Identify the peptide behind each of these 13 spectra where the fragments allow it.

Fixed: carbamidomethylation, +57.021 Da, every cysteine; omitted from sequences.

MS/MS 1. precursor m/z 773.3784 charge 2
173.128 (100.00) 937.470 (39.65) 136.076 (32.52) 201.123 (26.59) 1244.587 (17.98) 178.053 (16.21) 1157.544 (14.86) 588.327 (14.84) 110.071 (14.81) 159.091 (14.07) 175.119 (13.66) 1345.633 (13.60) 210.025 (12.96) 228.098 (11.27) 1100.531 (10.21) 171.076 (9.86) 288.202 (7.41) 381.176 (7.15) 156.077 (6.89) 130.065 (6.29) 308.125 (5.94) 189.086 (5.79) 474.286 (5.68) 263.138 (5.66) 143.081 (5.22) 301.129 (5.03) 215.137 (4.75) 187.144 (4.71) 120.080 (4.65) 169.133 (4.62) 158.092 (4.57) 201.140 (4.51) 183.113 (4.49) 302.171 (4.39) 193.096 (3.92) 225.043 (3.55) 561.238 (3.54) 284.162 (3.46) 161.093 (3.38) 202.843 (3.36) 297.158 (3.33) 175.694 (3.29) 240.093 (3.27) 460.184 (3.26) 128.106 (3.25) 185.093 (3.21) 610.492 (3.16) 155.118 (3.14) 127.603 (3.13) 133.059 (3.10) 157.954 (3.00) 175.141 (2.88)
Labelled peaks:
- 136.076: imm Y
- 158.092: y1-NH3
- 159.091: imm W
- 161.093: internal TS-CO
- 171.076: internal TS-H2O
- 173.128: a2
- 175.119: y1
- 183.113: b2-H2O
- 187.144: internal IT-CO
- 189.086: internal TS
- 201.123: b2
- 215.137: internal IT
- 284.162: b3-H2O
- 288.202: y2
- 301.129: internal WN
- 302.171: b3
- 308.125: internal SGY
- 474.286: y3
- 588.327: y4
- 937.470: y6
- 1100.531: y7
- 1157.544: y8
- 1244.587: y9
- 1345.633: y10
Putative IDs:
1. SITSGYYWNWIR (0.99)
Molecular formula: C74H100N18O19
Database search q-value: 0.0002
Cleavage: one end was not made by the enzyme
Order not shown by the fragments: S1-I2, Y7-W8

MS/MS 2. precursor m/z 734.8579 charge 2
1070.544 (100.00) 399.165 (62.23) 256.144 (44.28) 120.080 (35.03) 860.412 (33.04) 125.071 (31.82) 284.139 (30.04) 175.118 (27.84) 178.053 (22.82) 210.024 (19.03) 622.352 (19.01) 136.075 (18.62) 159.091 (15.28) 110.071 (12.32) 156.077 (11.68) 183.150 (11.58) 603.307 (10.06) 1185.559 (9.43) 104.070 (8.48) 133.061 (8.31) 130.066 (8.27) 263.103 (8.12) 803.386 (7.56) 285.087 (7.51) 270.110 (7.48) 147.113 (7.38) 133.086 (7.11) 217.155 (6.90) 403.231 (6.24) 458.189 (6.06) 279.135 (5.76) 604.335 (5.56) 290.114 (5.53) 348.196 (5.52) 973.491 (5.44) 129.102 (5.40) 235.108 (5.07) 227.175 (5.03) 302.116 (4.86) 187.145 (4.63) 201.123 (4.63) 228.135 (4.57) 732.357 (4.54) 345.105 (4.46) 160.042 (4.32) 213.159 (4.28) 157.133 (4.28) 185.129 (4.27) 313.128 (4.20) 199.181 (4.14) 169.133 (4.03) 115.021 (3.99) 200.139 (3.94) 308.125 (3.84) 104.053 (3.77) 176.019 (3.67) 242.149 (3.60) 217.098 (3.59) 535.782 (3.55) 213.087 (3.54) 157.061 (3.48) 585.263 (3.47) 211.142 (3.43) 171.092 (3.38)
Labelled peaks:
- 159.091: imm W
- 175.118: y1
- 183.150: internal PI-CO
- 211.142: internal PI
- 213.087: internal DP
- 242.149: internal IGA
- 256.144: a2
- 284.139: b2
- 399.165: b3
- 403.231: y3
- 535.782: y10++
- 603.307: y5
- 732.357: y6
- 803.386: y7
- 860.412: y8
- 973.491: y9
- 1070.544: y10
- 1185.559: y11
Putative IDs:
1. PWDPIGAEAELDR (0.99)
Molecular formula: C65H97N17O22
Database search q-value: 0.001
Order not shown by the fragments: P1-W2, A9-E10, L11-D12

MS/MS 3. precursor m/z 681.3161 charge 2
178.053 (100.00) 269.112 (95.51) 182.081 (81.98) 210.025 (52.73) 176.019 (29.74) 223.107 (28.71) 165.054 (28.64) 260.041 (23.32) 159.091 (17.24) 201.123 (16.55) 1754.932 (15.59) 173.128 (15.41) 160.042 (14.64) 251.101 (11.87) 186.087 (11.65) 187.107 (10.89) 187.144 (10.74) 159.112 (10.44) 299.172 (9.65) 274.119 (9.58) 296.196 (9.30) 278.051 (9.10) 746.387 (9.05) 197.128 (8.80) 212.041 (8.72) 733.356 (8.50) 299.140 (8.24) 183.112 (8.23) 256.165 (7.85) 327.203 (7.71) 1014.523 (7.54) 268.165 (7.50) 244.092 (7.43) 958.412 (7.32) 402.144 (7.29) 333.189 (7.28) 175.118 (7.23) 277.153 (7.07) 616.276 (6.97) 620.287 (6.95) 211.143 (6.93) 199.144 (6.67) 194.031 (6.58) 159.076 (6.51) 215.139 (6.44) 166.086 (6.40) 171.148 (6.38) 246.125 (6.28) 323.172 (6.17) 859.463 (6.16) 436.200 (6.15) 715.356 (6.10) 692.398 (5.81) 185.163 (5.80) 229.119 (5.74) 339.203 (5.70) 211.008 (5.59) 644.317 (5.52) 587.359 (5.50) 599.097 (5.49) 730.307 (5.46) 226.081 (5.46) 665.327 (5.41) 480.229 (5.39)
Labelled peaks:
- 173.128: a2
- 182.081: y1
- 183.112: b2-H2O
- 201.123: b2
- 251.101: y2-H2O
- 269.112: y2
- 296.196: b3-H2O
- 644.317: b6-H2O
- 715.356: b7-H2O
- 733.356: b7
Putative IDs:
1. VTITCSASSSVSY (0.90)
Molecular formula: C56H92N14O23S
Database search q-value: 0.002
Cleavage: one end was not made by the enzyme
Order not shown by the fragments: V1-T2, I3-A7, S8-V11

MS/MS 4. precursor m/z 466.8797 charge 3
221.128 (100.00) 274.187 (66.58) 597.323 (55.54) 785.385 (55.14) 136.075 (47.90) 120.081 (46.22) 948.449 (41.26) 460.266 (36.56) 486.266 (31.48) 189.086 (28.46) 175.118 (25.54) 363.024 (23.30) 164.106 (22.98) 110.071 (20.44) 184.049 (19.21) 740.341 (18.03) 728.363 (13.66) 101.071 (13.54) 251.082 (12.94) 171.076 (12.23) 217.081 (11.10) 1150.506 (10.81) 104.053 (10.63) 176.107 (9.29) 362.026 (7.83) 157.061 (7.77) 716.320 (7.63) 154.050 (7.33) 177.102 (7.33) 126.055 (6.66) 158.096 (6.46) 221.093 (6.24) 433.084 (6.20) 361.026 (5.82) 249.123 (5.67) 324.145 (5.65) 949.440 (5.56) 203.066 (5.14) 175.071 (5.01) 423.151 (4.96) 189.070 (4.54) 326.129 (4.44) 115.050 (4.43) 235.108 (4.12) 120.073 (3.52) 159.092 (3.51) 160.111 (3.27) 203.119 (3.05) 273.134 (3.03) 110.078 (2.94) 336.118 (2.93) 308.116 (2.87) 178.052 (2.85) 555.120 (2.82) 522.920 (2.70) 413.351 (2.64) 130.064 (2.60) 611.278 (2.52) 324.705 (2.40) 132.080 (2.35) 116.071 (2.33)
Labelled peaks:
- 104.053: imm M
- 110.071: imm H
- 120.081: imm F
- 136.075: imm Y
- 159.092: imm W
- 175.071: internal SD-CO
- 175.118: y1
- 189.070: internal GM
- 203.066: internal SD
- 221.093: internal YG
- 221.128: a2
- 235.108: internal FS
- 249.123: b2
- 274.187: y2
- 324.145: internal HW
- 326.129: internal GMH
- 336.118: internal DYG
- 423.151: internal SDYG
- 460.266: y3
- 597.323: y4
- 728.363: y5
- 785.385: y6
- 948.449: y7
- 1150.506: y9
Putative IDs:
1. TFSDYGMHWVR (0.99)
Molecular formula: C64H87N17O17S
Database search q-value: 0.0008
Cleavage: one end was not made by the enzyme
Order not shown by the fragments: T1-F2, S3-D4

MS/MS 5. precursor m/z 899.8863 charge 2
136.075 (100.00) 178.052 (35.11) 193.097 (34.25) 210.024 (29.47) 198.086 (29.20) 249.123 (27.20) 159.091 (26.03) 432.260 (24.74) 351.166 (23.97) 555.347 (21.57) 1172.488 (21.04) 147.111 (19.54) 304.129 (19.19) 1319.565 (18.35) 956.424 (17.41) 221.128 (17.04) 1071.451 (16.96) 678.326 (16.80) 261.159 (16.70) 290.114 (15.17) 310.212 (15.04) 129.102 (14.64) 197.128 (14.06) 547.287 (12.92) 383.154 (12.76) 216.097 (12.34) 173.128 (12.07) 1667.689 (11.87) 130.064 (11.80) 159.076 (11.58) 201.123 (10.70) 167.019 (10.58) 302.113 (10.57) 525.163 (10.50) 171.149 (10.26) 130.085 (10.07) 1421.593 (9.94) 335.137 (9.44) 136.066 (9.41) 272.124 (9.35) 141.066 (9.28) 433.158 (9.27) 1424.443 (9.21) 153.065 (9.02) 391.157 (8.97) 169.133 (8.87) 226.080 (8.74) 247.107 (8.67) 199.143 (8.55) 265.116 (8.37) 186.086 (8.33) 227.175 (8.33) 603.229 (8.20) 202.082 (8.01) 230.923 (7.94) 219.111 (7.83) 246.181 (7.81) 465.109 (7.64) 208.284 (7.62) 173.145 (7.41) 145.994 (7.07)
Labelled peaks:
- 129.102: y1-H2O
- 130.085: y1-NH3
- 136.075: imm Y
- 141.066: b2-H2O
- 147.111: y1
- 159.076: b2
- 159.091: imm W
- 198.086: b3-H2O
- 216.097: b3
- 246.181: y2
- 432.260: y3
- 525.163: internal DYN[+0.9840]M
- 547.287: y4
- 678.326: y5
- 956.424: y7
- 1071.451: y8
- 1172.488: y9
- 1319.565: y10
Putative IDs:
1. ASGYTFTDYN[+0.9840]MDWVK (0.98)
Molecular formula: C82H111N17O27S
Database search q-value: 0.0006
Order not shown by the fragments: A1-S2, Y4-T5, Y9-N10

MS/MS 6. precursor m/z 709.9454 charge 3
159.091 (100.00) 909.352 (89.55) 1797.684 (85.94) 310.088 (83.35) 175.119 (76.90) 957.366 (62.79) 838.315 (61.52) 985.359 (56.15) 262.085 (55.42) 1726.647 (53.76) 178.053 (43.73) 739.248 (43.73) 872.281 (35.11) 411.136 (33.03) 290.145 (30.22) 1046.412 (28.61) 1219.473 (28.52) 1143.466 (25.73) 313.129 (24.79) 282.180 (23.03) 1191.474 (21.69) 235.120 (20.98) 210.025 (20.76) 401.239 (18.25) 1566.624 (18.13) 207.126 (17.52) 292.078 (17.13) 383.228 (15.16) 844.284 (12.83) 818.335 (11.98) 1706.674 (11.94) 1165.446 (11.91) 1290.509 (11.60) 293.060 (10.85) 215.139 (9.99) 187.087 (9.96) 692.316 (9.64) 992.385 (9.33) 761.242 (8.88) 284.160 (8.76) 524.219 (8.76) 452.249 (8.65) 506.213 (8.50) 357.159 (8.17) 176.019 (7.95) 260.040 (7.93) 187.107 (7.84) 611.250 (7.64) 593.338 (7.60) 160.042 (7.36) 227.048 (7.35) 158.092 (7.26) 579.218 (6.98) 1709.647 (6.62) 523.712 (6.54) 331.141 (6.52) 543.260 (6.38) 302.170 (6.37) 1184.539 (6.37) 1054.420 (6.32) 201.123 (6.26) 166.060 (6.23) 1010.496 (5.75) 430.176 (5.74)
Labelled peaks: no assignments
Putative IDs: no confident match

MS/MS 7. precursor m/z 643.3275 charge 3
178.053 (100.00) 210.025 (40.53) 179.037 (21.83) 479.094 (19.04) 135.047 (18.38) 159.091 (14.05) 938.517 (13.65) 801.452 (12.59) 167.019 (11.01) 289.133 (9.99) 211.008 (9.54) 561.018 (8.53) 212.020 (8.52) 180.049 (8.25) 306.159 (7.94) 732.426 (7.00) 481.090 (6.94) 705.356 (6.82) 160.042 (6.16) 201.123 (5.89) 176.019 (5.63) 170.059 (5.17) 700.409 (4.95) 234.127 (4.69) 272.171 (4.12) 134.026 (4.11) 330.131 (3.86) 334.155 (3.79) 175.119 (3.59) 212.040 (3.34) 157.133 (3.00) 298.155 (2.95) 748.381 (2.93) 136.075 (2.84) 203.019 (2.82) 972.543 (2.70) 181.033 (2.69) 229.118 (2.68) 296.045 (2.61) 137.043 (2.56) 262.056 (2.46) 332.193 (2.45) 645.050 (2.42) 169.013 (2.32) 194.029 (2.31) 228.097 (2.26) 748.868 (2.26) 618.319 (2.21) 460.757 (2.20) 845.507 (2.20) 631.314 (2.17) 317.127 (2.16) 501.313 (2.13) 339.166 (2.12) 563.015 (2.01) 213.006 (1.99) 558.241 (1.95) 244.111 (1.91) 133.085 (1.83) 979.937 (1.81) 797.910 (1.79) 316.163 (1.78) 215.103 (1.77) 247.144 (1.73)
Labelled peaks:
- 159.091: imm W
- 175.119: y1
- 272.171: y2
- 306.159: a2
- 334.155: b2
- 460.757: y8-H2O++
- 501.313: y4
- 700.409: y6
- 748.381: y13++
- 797.910: y14++
- 801.452: y7
- 938.517: y8
Putative IDs:
1. WFVDDVEVHTAQTKPR (0.95)
Molecular formula: C87H130N24O26
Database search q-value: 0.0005
Cleavage: one end was not made by the enzyme
Order not shown by the fragments: W1-F2, D4-V8, A11-Q12, T13-K14

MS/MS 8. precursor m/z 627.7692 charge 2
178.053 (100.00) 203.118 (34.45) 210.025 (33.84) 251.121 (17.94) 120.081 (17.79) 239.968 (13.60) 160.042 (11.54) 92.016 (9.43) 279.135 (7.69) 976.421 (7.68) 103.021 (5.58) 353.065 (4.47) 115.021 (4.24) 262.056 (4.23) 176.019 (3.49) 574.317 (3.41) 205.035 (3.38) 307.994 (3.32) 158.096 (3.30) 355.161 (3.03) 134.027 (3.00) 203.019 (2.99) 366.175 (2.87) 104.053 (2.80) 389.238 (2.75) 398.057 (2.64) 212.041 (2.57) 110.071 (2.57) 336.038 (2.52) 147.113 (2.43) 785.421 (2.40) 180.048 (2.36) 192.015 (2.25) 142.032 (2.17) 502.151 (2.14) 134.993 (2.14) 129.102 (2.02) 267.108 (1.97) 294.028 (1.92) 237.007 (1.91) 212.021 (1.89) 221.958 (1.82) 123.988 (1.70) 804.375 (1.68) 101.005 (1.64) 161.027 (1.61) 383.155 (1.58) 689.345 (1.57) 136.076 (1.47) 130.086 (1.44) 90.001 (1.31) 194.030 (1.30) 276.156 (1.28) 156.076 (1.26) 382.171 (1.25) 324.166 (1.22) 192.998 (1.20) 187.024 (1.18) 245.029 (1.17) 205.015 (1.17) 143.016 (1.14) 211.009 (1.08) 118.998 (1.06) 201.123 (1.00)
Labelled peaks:
- 104.053: imm M
- 120.081: imm F
- 129.102: y1-H2O
- 130.086: y1-NH3
- 147.113: y1
- 251.121: a2
- 276.156: y2
- 389.238: y3
- 574.317: y5
- 689.345: y6
- 804.375: y7
- 976.421: y9
Putative IDs:
1. FMGDDDGQLEK (0.95)
Molecular formula: C52H79N13O21S
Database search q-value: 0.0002
Cleavage: one end was not made by the enzyme
Order not shown by the fragments: F1-M2, G3-D4, G7-Q8

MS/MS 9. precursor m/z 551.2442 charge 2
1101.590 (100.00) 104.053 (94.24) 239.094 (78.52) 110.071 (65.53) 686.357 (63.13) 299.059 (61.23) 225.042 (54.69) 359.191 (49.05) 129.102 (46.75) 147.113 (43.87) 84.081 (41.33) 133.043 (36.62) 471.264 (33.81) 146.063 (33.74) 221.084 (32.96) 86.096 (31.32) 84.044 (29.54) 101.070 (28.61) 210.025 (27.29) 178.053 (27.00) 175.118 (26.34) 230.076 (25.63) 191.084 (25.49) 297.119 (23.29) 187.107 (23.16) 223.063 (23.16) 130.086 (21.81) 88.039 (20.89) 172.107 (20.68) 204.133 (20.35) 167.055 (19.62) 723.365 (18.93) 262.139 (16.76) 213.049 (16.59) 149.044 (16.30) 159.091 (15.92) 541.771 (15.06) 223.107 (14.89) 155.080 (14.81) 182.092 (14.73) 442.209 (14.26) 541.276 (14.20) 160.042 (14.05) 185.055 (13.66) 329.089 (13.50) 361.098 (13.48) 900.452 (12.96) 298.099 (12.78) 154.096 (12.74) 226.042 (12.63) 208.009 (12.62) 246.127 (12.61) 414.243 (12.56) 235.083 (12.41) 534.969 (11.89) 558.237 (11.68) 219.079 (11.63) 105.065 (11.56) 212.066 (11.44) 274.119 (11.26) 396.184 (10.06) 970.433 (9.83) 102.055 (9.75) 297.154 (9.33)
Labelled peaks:
- 84.081: imm K-NH3
- 86.096: imm L/I
- 88.039: imm D
- 104.053: imm M
- 110.071: imm H
- 129.102: y1-H2O
- 130.086: y1-NH3
- 133.043: imm C(cam)
- 147.113: y1
- 191.084: a2
- 219.079: b2
- 262.139: y2
- 359.191: y3
- 361.098: b3-H2O
- 442.209: y7++
- 723.365: y6
- 970.433: y8
Putative IDs:
1. MSCLNHPDK (0.85)
Molecular formula: C44H72N14O15S2
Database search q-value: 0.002
Cleavage: one end was not made by the enzyme
Order not shown by the fragments: L4-H6

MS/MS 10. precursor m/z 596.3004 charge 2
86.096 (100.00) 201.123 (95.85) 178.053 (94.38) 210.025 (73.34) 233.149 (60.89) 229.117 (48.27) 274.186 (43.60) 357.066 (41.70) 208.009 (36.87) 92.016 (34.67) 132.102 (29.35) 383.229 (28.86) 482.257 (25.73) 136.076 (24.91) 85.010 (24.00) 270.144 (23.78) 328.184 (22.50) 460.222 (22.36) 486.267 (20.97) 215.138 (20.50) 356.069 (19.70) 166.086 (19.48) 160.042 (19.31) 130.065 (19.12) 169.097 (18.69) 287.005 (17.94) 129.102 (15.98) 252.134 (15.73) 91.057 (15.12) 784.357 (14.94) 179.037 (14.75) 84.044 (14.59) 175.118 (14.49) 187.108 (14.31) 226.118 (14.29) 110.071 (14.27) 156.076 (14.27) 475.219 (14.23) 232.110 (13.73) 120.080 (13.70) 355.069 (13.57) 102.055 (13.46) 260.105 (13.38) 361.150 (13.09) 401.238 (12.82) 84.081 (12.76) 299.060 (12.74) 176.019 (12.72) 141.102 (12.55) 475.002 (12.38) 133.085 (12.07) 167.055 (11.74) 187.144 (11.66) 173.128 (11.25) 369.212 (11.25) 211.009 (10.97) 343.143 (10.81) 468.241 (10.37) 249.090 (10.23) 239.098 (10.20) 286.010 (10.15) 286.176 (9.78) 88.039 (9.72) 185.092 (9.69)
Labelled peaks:
- 84.044: imm Q-NH3
- 86.096: imm L/I
- 88.039: a1
- 132.102: y1
- 201.123: a2
- 215.138: y2-H2O
- 229.117: b2
- 233.149: y2
- 252.134: internal PAT-H2O
- 270.144: internal PAT
- 286.176: y3-H2O
- 328.184: b3
- 383.229: y4-H2O
- 401.238: y4
- 475.219: b4
Putative IDs:
1. DIVM[+15.9949]TQSPATL (0.99)
Molecular formula: C50H86N12O19S
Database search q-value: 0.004
Cleavage: one end was not made by the enzyme
Order not shown by the fragments: D1-I2, T5-S7, P8-A9

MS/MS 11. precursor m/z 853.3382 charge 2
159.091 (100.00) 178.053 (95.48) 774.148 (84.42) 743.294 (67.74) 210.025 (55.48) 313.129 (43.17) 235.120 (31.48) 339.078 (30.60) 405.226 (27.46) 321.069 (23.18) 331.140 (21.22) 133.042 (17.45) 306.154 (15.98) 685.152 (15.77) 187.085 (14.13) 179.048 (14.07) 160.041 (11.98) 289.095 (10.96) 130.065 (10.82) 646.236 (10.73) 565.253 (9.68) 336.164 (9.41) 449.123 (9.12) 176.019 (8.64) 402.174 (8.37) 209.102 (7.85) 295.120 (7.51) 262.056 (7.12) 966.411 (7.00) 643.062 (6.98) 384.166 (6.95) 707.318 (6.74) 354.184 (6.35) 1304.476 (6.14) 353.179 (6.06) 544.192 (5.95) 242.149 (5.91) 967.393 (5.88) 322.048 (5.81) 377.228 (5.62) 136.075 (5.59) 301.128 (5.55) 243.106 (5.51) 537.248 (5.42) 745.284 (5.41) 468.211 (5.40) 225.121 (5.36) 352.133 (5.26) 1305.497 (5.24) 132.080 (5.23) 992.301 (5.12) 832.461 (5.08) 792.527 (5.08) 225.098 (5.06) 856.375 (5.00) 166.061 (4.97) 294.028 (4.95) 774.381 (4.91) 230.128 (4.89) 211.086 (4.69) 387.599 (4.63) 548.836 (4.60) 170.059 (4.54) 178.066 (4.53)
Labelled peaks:
- 133.042: imm C(cam)
- 159.091: imm W
- 179.048: y1
- 306.154: internal PHA
- 313.129: b3-H2O
- 321.069: y2-H2O
- 331.140: b3
- 339.078: y2
- 384.166: b4-H2O
- 402.174: b4
- 449.123: internal CCQ
- 544.192: b5-H2O
- 565.253: internal PHAVC
- 646.236: y5
- 743.294: y6
- 856.375: y7
- 967.393: y8-NH3
- 1304.476: y10
Putative IDs:
1. GSWACCQLPHAVCC (0.99)
Molecular formula: C69H104N22O21S4
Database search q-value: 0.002
Cleavage: one end was not made by the enzyme
Order not shown by the fragments: G1-W3, C5-Q7, H10-V12

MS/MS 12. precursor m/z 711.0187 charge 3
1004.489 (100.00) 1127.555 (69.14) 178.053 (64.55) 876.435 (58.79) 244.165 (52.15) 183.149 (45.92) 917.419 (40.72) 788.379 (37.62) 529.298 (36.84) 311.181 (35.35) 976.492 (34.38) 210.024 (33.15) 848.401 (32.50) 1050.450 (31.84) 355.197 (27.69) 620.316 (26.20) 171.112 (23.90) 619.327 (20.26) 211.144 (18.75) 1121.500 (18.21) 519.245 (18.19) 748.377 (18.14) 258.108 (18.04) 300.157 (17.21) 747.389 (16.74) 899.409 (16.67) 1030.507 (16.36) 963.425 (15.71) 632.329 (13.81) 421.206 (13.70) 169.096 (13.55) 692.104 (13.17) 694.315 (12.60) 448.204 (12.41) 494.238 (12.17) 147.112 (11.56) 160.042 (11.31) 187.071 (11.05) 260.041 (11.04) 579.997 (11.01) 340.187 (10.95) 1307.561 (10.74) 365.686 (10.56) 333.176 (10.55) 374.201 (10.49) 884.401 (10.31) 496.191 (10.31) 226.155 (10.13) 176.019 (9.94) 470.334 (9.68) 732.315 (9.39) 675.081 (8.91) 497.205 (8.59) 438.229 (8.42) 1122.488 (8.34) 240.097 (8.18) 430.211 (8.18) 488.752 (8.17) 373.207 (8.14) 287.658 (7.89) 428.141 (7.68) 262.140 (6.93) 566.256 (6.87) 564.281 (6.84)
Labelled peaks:
- 147.112: y1
- 183.149: internal PI-CO
- 187.071: internal EG
- 211.144: internal PI
- 226.155: y2-H2O
- 244.165: y2
- 258.108: internal QQ[+0.9840]
- 300.157: internal IEG
- 311.181: b3
- 340.187: internal PIE
- 355.197: y3-H2O
- 365.686: b7-NH3++
- 373.207: y3
- 374.201: b7++
- 430.211: b8-NH3++
- 494.238: b9-NH3++
- 529.298: y5
- 564.281: y11++
- 566.256: internal PPNQQ[+0.9840]
- 619.327: b6
- 694.315: internal PPNQQ[+0.9840]Q
- 747.389: b7
- 788.379: y8
- 876.435: b8
- 899.409: y9-H2O
- 917.419: y9
- 976.492: a9
- 1004.489: b9
- 1030.507: y10
- 1127.555: y11
Putative IDs:
1. GPRPPNQQ[+0.9840]QPIEGSDGVEPK (0.65)
2. GPRPPN[+0.9840]QQQPIEGSDGVEPK (0.15)
3. GPRPPNQ[+0.9840]QQPIEGSDGVEPK (0.10)

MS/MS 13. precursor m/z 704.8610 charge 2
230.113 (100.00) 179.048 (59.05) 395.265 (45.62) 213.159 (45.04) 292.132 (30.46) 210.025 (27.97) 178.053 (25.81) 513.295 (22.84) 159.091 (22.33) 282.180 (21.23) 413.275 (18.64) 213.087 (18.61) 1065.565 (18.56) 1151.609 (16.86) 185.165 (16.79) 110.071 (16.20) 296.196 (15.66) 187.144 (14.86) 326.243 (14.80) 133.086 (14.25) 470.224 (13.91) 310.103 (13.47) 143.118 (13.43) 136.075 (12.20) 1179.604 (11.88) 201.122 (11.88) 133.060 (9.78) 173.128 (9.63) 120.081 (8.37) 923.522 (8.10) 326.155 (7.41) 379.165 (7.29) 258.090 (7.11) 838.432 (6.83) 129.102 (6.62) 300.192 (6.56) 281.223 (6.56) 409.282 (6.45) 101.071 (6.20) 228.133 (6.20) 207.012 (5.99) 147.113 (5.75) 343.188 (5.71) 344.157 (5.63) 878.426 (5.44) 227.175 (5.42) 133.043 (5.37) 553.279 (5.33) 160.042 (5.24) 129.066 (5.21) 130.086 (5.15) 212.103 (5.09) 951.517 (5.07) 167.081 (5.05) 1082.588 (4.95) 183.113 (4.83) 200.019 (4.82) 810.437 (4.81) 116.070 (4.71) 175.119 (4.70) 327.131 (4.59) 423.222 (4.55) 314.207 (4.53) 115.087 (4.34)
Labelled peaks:
- 133.060: y1
- 143.118: a2
- 159.091: imm W
- 212.103: y2-H2O
- 213.087: y2-NH3
- 230.113: y2
- 327.131: y3-NH3
- 344.157: y3
- 513.295: b4
- 553.279: internal PPMIN
- 810.437: a7
- 838.432: b7
- 923.522: a8
- 951.517: b8
- 1065.565: b9
- 1151.609: a10
- 1179.604: b10
Putative IDs:
1. GIWRPPMINNPN (0.99)
Molecular formula: C63H97N19O16S
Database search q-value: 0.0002
Cleavage: one end was not made by the enzyme
Order not shown by the fragments: G1-R4, P5-M7

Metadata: Sample organism: Mus musculus. The study examines how loss of the IQ-motif protein IQCN causes sperm head defects and fertilization failure. Calmodulin was immunoprecipitated from testes of wild-type and Iqcn knockout mice (two per group) and co-precipitated proteins were quantified label-free by LC-MS to find calmodulin-binding proteins altered by IQCN loss. The digesting enzyme was trypsin. Run on Q Exactive HF. The peak lists were processed by MaxQuant, which moves fragments of known charge to their 1+ m/z.